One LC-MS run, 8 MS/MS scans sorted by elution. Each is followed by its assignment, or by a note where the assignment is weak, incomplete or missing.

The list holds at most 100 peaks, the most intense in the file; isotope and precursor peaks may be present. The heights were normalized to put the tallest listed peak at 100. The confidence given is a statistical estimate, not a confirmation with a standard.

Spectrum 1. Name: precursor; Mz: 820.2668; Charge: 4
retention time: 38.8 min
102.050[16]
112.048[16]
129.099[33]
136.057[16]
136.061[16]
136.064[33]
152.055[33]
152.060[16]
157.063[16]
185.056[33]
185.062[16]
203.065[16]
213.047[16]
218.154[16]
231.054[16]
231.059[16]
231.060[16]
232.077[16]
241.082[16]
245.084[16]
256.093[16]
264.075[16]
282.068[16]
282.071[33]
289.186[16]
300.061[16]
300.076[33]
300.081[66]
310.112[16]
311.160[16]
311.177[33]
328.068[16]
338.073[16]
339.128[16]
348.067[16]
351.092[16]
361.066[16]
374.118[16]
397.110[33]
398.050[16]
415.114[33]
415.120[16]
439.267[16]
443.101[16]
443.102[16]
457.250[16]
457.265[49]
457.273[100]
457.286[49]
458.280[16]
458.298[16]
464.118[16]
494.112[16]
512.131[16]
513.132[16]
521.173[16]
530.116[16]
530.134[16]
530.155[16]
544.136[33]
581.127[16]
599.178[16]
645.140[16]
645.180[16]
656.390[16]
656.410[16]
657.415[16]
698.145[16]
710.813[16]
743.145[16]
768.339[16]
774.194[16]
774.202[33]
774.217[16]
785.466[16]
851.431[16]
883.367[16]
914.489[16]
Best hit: DDS[Phospho]DDDEEDS[Phospho]DDDDDDEDM[Oxidation]EEAKPAAAK, 99%
Matched peaks:
ion	m/z
y5	457.273
b3-H3PO4	300.081
b4-H3PO4	415.114
b7-H3PO4	774.202
a2	203.065
b2-H2O	213.047
y2	218.154
b2	231.060
y3	289.186
int DEE	374.118
y5 M+1	458.280
b5-H3PO4	530.134
y7	656.410
y13^2	710.813
b6	743.145
y14^2	768.339
y8	785.466
y16^2	883.367
y9	914.489

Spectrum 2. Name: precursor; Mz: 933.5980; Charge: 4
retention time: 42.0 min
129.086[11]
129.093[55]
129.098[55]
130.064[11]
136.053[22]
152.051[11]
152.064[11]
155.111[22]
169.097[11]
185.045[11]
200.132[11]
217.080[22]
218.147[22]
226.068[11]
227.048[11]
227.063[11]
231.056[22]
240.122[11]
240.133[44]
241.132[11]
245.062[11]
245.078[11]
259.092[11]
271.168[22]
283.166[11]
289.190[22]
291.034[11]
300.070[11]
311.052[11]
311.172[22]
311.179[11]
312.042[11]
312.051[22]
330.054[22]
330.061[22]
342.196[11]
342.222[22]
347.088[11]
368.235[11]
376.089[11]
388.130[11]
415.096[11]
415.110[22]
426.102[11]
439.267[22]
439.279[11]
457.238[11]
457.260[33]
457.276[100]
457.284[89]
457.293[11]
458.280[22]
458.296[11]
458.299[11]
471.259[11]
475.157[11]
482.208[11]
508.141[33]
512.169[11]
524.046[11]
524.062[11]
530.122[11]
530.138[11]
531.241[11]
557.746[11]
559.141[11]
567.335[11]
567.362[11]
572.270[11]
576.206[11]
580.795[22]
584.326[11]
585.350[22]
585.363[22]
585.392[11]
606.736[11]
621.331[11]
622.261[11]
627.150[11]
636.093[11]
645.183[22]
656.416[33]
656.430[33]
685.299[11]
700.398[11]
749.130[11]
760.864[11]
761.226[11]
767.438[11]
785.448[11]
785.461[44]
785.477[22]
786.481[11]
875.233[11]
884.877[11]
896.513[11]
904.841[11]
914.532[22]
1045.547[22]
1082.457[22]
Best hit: KAAAKDDS[Phospho]DDDEEDS[Phospho]DDDDDDEDMEEAKPAAAK, 90%
Matched peaks:
ion	m/z
y5	457.276
y7	656.416
y2	218.147
y3	289.190
b4	342.222
y5 M+1	458.280
y11^2	580.795
b6	585.350
y6	585.363
y10	1045.547
b11-H3PO4^2	557.746
b6-H2O	567.335
y11-NH3^2	572.270
b11^2	606.736
y17^3	622.261
y8-H2O	767.438
y8	785.448

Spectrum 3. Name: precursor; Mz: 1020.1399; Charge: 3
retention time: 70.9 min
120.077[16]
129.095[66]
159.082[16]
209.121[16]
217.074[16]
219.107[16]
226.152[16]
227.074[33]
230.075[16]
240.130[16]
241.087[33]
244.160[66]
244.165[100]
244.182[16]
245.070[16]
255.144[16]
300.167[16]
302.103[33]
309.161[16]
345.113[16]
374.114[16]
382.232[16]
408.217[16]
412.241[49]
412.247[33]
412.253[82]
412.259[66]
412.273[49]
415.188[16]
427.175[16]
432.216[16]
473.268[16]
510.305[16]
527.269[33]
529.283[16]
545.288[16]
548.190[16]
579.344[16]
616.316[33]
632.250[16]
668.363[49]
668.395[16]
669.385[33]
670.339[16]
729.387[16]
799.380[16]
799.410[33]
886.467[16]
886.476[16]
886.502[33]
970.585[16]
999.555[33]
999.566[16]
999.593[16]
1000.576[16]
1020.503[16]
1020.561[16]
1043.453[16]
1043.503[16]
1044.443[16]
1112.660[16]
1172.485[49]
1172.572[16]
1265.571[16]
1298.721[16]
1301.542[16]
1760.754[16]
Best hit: AAKPAASAFALLGEDGGDDEEDEEEEPAPK, 90%
Matched peaks:
ion	m/z
y2	244.165
y4	412.253
b8	668.363
y10	1172.485
int DGG	230.075
b9^2	408.217
b6	510.305
y6	670.339
y7	799.380
b10	886.476
b11	999.566
b11 M+1	1000.576
y9	1043.453
b12	1112.660
b14	1298.721
y11	1301.542

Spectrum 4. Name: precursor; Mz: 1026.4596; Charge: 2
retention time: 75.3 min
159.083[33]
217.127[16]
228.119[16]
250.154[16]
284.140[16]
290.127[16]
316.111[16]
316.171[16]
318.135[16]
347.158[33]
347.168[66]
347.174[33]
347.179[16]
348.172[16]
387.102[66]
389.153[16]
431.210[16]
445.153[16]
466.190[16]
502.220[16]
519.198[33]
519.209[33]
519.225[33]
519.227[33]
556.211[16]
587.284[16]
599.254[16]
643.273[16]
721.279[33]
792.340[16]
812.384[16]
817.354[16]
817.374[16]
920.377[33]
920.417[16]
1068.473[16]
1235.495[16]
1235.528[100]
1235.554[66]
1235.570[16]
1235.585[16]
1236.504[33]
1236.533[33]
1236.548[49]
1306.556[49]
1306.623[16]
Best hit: IMWADEAPAFGAASDGDGDR, 90%
Matched peaks:
ion	m/z
y13	1235.528
y3	347.168
y14	1306.556
int AFGA	347.174
y5	519.209
y7	721.279
y10	920.377
int ADE	316.111
y3 M+1	348.172
b3	431.210
b5-H2O	599.254
b7	817.354

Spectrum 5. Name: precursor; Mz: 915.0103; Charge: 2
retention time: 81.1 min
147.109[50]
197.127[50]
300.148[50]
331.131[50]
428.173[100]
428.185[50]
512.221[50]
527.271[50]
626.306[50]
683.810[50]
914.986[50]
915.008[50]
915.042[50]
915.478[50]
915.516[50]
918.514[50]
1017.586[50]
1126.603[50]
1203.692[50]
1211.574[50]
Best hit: VPTNDVSVVDLTVTLEK, 90%
Matched peaks:
ion	m/z
b2	197.127
b6	626.306
y8	918.514
y9	1017.586
y11	1203.692

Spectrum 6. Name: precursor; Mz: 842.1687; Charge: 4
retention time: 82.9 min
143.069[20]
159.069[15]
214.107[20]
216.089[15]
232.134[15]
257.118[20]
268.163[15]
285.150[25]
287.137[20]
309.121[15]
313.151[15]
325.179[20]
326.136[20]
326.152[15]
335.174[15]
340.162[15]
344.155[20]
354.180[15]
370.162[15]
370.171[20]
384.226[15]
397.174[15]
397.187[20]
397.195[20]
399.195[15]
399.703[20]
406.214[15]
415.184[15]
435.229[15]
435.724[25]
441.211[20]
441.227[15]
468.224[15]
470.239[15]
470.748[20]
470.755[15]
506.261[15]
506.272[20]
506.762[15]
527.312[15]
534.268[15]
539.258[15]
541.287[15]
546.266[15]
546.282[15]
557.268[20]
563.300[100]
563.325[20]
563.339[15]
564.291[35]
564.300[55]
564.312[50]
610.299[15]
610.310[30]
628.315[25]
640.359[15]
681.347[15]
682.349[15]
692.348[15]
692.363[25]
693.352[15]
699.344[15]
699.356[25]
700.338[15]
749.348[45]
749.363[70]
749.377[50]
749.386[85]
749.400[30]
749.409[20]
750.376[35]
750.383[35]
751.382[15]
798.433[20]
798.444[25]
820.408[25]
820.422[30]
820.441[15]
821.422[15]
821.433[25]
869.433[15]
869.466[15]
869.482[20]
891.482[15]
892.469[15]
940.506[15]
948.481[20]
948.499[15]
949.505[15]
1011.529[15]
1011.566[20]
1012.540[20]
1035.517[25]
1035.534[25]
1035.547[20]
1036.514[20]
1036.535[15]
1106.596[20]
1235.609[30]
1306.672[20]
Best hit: ASAGGAAAAAVAAALATEGGASS[Phospho]PVAGAASGAAGEPAYGR, 35% or ASAGGAAAAAVAAALATEGGASSPVAGAAS[Phospho]GAAGEPAYGR, 30% or ASAGGAAAAAVAAALATEGGAS[Phospho]SPVAGAASGAAGEPAYGR, 10% or ASAGGAAAAAVAAALAT[Phospho]EGGASSPVAGAASGAAGEPAYGR, 10%
Matched peaks, taking the likeliest candidate:
ion	m/z
y5	563.300
y7	749.363
y29-H3PO4^2	1235.609
b9	628.315
y8	820.408
b4	287.137
b5	344.155
b6-H2O	397.187
b8	557.268
b15-H2O	1106.596
b5-H2O	326.152
b7-H2O	468.224
b8-H2O	539.258
y5-NH3	546.266
b9-H2O	610.299
b10-H2O	681.347
y6	692.348
b10	699.344
b12	869.433
b13	940.506
b14	1011.529

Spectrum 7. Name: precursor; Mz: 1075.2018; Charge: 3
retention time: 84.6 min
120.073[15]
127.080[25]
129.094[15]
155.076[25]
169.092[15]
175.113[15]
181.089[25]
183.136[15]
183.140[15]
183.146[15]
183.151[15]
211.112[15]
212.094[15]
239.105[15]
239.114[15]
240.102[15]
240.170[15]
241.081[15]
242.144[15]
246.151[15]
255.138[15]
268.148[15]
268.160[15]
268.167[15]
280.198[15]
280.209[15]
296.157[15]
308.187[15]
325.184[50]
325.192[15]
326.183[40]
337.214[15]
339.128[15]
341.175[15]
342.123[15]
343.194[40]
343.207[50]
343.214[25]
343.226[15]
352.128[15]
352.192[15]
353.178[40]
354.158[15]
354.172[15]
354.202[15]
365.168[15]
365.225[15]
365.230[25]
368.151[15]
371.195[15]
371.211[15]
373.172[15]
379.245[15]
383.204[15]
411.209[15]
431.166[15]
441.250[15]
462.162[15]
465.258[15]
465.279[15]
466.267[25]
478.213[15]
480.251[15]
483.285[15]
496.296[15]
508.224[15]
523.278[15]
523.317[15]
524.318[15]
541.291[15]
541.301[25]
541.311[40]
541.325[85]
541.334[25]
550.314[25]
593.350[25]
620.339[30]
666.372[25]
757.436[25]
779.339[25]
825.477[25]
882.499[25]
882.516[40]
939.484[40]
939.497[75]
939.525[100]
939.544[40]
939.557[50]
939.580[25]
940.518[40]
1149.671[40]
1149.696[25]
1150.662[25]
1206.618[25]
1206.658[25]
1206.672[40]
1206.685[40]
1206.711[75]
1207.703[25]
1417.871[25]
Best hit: QQILT[Phospho]ALEEDSDDDGPPIGPIGGGGGLPTPAR, 55%
Matched peaks:
ion	m/z
y11	939.497
y3	343.207
y3-NH3	326.183
b3-NH3	353.178
y5	541.311
b4-NH3	466.267
y17^2	757.436
y14	1206.658
b2-H2O	239.114
b2-NH3	240.102
y2	246.151
b3-H2O	352.192
b4-H2O	465.279
b4	483.285

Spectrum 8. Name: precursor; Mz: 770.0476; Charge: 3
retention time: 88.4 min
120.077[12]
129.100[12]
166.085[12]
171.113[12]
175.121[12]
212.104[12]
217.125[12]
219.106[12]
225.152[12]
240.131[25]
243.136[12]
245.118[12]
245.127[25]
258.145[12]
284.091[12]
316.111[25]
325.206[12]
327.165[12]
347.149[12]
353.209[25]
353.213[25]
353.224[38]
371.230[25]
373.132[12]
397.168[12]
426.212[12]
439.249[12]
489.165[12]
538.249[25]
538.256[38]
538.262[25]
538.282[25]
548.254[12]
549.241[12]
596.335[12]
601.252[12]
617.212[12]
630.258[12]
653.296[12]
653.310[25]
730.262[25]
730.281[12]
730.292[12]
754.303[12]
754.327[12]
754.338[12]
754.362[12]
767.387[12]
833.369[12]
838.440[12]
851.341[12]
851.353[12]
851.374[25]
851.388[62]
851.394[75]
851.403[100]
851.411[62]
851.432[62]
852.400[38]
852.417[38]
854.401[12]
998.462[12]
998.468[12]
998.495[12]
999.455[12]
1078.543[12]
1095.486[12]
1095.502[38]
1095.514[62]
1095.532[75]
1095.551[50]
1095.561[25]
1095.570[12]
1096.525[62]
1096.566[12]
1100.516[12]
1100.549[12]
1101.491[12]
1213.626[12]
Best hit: GVTILEGDAEDLPFPTDTFDR, 99%
Matched peaks:
ion	m/z
y7	851.388
y9	1095.514
b3-H2O	240.131
b4-H2O	353.213
b4	371.230
y4	538.262
y11-H2O^2	653.310
y1	175.121
b3	258.145
y9^2	548.254
y5	653.296
y6	754.338
b8-H2O	767.387
y7-H2O	833.369
b9-H2O	838.440
y8	998.462
b11	1100.516

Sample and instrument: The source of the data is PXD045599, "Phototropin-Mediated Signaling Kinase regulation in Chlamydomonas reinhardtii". In terms of species, the sample is from Chlamydomonas reinhardtii. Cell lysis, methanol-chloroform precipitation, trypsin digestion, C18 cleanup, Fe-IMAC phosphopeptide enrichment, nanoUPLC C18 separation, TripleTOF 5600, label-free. Digestion of the proteins employed trypsin. The measurements were made on TripleTOF 5600.